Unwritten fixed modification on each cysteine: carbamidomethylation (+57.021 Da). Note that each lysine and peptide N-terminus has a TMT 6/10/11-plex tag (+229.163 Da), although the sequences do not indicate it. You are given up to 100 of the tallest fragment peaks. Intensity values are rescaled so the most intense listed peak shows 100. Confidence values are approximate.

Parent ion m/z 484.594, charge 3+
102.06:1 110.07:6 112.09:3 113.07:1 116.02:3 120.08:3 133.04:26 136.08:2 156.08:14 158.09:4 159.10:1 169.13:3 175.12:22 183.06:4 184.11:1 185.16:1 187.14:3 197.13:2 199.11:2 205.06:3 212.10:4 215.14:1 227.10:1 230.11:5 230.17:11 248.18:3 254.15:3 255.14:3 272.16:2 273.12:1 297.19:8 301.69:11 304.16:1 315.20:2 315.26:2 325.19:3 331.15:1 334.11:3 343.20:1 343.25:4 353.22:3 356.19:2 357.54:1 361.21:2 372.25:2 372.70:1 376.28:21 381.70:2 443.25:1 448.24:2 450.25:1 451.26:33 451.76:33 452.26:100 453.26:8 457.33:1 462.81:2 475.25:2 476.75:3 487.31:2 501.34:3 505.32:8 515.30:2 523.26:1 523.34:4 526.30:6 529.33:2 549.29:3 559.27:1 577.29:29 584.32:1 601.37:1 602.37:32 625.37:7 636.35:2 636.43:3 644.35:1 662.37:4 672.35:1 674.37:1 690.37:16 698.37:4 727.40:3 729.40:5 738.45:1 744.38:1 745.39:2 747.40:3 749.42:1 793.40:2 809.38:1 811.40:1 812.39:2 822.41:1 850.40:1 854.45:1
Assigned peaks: 376.28 y(1) | 505.32 y(2) | 602.37 y(3) | 301.69 y(3) 2+ | 381.70 y(4) 2+ | 361.21 b(1) | 448.24 b(2) | 577.29 b(3) | 690.37 b(4) | 850.40 b(5) | 487.31 y(2)-H2O | 744.38 y(4)-H2O | 372.70 y(4)-H2O 2+ | 559.27 b(3)-H2O | 672.35 b(4)-H2O | 549.29 a(3) | 662.37 a(4) | 822.41 a(5) | 102.06 E immonium | 133.04 C(cam) immonium | 230.17 intact tag
Potential peptides:
- MSEICPEK - 99%
PTMs: only the fixed ones
Explained intensity: 31%
Bond coverage: 7 of 7
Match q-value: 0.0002
From protein: Rhodanese domain-containing protein (DQK91_09835, A0A6P1ZHS7)
Residues: 57-64
Protein's organism: Oceanidesulfovibrio marinus
Neutral mass: 1450.760 Da
Residues the ladder does not order: none

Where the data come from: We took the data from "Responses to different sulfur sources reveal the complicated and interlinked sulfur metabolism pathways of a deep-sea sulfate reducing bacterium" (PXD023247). The sample was obtained from Oceanidesulfovibrio marinus. Sample details: run type: fraction series; strain: CS1; material: cells. Proteins were subjected to digestion with trypsin. Which instrument and fragmentation? Q Exactive Plus and HCD.